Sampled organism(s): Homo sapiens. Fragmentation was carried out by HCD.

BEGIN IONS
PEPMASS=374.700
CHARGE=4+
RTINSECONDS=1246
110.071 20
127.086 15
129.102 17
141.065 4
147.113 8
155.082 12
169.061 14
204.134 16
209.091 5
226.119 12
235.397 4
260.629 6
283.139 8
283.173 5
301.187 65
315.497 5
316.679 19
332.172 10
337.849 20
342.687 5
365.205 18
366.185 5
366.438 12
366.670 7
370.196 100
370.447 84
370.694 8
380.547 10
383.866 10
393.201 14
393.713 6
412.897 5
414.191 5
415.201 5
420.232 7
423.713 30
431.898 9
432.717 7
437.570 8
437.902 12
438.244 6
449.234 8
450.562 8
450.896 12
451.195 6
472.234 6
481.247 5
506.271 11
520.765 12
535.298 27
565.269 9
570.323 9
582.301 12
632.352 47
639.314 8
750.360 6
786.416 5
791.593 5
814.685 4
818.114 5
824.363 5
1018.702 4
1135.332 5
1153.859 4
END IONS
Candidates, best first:
1. QGGNKPQGPPPHPGK (very high, 99%)
Calculated monoisotopic mass: 1494.7692 Da | Explained intensity: 82% | Backbone bonds with an ion: 13 of 14 | Protein's organism: Homo sapiens | Measured neutral mass: 1494.771 Da
Annotation: 110.07 immonium H, 127.09 int. GP-CO, 129.10 y1-H2O+, 147.11 y1+, 155.08 int. GP, 169.06 b2-NH3+, 204.13 y2+, 226.12 int. PQ, 283.14 b6-NH3++, 301.19 y3+, 316.68 y6++, 332.17 int. PPH, 337.85 y10+++, 342.69 y14++++, 365.21 y7++, 370.20 precursor-H2O++++, 370.45 precursor-NH3++++, 380.55 y11+++, 393.71 y8++, 420.23 y4-H2O+, 423.71 b9-H2O++, 432.72 b9++, 437.57 y13+++, 437.90 y13+++ isotope, 438.24 y4+, 449.23 y9-NH3++, 450.56 b14+++, 450.90 b14+++ isotope, 472.23 b10-H2O++, 481.25 b10++, 506.27 y10++, 520.77 b11-H2O++, 535.30 y5+, 565.27 b6-NH3+, 570.32 y11++, 582.30 b6+, 632.35 y6+, 750.36 b8-NH3+, 786.42 y8+